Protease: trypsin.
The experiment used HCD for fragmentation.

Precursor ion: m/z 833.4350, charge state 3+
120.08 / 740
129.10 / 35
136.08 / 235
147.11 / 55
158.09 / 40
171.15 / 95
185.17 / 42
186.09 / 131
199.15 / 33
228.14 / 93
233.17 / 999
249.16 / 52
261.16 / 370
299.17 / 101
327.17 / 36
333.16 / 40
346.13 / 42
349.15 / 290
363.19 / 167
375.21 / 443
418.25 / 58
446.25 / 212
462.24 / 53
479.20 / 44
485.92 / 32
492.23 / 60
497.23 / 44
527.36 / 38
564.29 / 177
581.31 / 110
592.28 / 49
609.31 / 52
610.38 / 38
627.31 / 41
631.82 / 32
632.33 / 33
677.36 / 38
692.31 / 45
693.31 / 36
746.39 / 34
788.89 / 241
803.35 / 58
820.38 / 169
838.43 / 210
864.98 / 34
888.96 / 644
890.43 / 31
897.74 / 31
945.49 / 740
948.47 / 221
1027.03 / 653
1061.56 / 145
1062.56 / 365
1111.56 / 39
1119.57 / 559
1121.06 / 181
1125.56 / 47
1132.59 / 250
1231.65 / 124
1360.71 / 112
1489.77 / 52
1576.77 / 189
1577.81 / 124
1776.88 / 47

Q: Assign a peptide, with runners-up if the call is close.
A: FLNAYITVSEEVALKQAEESEK, probability 0.99

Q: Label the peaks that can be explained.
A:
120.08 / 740 imm F
129.10 / 35 y1-H2O
136.08 / 235 imm Y
147.11 / 55 y1
158.09 / 40 int NA-CO
171.15 / 95 unassigned
185.17 / 42 unassigned
186.09 / 131 int NA
199.15 / 33 unassigned
228.14 / 93 int LN
233.17 / 999 a2
249.16 / 52 unassigned
261.16 / 370 b2
299.17 / 101 int LNA
327.17 / 36 unassigned
333.16 / 40 unassigned
346.13 / 42 int SEE
349.15 / 290 int NAY
363.19 / 167 y3
375.21 / 443 b3
418.25 / 58 a4
446.25 / 212 b4
462.24 / 53 int LNAY
479.20 / 44 unassigned
485.92 / 32 unassigned
492.23 / 60 y4
497.23 / 44 unassigned
527.36 / 38 unassigned
564.29 / 177 unassigned
581.31 / 110 a5
592.28 / 49 b5-NH3
609.31 / 52 b5
610.38 / 38 unassigned
627.31 / 41 unassigned
631.82 / 32 unassigned
632.33 / 33 unassigned
677.36 / 38 unassigned
692.31 / 45 y6
693.31 / 36 unassigned
746.39 / 34 unassigned
788.89 / 241 y14++
803.35 / 58 y7-NH3
820.38 / 169 y7
838.43 / 210 y15++
864.98 / 34 unassigned
888.96 / 644 y16++
890.43 / 31 unassigned
897.74 / 31 unassigned
945.49 / 740 y17++
948.47 / 221 y8
1027.03 / 653 y18++
1061.56 / 145 y9
1062.56 / 365 y19++
1111.56 / 39 unassigned
1119.57 / 559 y20++
1121.06 / 181 unassigned
1125.56 / 47 unassigned
1132.59 / 250 y10
1231.65 / 124 y11
1360.71 / 112 y12
1489.77 / 52 y13
1576.77 / 189 y14
1577.81 / 124 unassigned
1776.88 / 47 y16

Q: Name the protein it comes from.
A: Glutamyl-tRNA(Gln) amidotransferase subunit A, mitochondrial (QRSL1, Q9H0R6), residues 36 to 57.

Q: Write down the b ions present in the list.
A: b2, b3, b4 and b5.